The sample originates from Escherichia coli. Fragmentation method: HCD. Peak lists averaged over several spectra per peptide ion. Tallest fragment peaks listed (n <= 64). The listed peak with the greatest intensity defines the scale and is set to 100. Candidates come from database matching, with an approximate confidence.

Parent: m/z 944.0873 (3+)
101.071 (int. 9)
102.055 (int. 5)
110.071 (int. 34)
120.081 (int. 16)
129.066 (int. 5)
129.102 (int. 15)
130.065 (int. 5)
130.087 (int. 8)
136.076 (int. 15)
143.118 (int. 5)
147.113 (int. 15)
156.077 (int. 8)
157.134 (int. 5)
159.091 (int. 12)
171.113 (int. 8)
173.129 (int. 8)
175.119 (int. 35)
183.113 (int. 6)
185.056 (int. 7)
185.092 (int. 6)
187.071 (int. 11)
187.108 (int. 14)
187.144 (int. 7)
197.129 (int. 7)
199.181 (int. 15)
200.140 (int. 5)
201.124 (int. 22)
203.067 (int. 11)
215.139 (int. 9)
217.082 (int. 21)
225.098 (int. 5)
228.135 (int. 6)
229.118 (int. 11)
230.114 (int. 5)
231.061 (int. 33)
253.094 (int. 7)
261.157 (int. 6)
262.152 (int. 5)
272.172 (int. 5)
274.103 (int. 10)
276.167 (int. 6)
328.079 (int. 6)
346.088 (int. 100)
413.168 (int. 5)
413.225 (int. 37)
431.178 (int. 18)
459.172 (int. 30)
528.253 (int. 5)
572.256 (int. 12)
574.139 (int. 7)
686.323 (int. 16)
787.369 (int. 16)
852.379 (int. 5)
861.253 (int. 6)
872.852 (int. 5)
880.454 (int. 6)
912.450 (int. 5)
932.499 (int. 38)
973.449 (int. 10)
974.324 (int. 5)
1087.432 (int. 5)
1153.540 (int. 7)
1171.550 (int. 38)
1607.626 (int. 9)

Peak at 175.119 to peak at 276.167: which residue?
gap=101.048; residue=threonine (T); residue mass=101.048

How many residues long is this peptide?
24 residues long.

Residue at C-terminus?
Residue: arginine (R).

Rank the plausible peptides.
DDDILILTADHGC[Hex]DPTWTGTDHTR
Certainty: 99%

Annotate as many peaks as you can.
110.071: immonium H, 159.091: immonium W, 175.119: y1, 187.071: int(AD), 187.144: int(LT-CO), 197.129: int(LT-H2O), 201.124: int(DI-CO), 203.067: a2, 215.139: int(LT), 217.082: int(TD), 225.098: int(DH-CO), 229.118: int(DI), 231.061: b2, 253.094: int(DH), 274.103: int(GTD), 276.167: y2, 328.079: b3-H2O, 346.088: b3, 413.225: y3, 431.178: a4, 459.172: b4, 528.253: y4, 572.256: b5, 686.323: y6, 787.369: y7, 973.449: y8, 1153.540: y10-H2O, 1171.550: y10

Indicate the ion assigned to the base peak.
The peak at m/z 346.088 is assigned to b3, which represents the first 3 residues (DDD), charge 1+.

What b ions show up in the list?
b2, b3, b4 and b5.

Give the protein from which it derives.
Phosphopentomutase (deoB, P0A6K6), residues 338 to 361.